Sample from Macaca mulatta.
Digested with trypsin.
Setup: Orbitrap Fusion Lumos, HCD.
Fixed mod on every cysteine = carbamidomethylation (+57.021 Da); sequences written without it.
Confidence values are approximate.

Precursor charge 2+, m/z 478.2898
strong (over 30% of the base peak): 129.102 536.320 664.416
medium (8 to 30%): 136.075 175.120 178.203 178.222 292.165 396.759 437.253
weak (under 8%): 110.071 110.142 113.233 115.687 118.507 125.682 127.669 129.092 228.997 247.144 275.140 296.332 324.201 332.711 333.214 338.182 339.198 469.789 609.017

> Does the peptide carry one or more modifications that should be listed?
Nope.

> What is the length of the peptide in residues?
It contains 7 residues.

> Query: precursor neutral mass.
954.565 Da, i.e. (m/z − 1.00728) × 2.

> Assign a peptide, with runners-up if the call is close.
1) YKKVVYR - very strong, 99%

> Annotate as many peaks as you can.
  664.42 y5+
  536.32 y4+
  292.17 b2+
  396.76 y6++
  136.08 Y immonium
  437.25 y3+
  175.12 y1+
  275.14 b2-NH3+
  324.20 y5-NH3++
  332.71 y5++
  338.18 y2+

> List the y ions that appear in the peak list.
y1, y2, y3, y4, y5 and y6.

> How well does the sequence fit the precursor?
The calculated m/z equals 478.2898; accordingly, the error equals 0.0 ppm.

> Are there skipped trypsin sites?
2; cleavage was missed after K2 and K3.

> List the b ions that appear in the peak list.
b2.